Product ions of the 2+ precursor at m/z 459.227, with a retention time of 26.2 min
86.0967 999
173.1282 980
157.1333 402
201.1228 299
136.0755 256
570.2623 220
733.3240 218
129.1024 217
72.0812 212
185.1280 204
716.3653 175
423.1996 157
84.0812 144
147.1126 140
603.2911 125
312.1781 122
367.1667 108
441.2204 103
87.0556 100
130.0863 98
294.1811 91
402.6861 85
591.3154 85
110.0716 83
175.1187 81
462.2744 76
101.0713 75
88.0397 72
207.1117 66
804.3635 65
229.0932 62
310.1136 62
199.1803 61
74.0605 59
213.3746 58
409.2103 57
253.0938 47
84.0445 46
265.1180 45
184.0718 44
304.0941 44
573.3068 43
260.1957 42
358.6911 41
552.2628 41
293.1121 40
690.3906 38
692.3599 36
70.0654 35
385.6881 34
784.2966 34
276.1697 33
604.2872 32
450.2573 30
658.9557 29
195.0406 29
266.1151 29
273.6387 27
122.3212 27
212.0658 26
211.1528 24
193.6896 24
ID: LAYEEHR
Chance of being right: 99%
Not ruled out: none found
Mods: none
Molecular formula: C40H60N12O13
Theoretical neutral mass: 916.4403 Da
Explained intensity: 42%
Bonds covered: 6 of 6
Precursor neutral mass: 916.439 Da
Stretches of unproven order: none
Peak labels:
| m/z | ion |
|---|---|
| 86.0967 | imm. L/I |
| 157.1333 | a2 |
| 136.0755 | imm. Y |
| 570.2623 | y4 |
| 733.3240 | y5 |
| 185.1280 | b2 |
| 312.1781 | y2 |
| 367.1667 | y5 2+ |
| 441.2204 | y3 |
| 402.6861 | y6 2+ |
| 110.0716 | imm. H |
| 175.1187 | y1 |
| 804.3635 | y6 |
| 84.0445 | imm. E-H2O |
| 265.1180 | internal YE-CO |
| 293.1121 | internal YE |

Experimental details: Sample organism: Maribacter sp. MAR_2009_72. Experimental condition: strain: MAR_2009_72 (DSM 29384); material: cells; medium: HaHa_100V with 0.3 g/L casamino acids; treatment: galactose; dose: 2 g/L; time: harvest at OD600 0.25. Proteolytic enzyme: trypsin. Note that the data were acquired on Q Exactive HF with HCD fragmentation.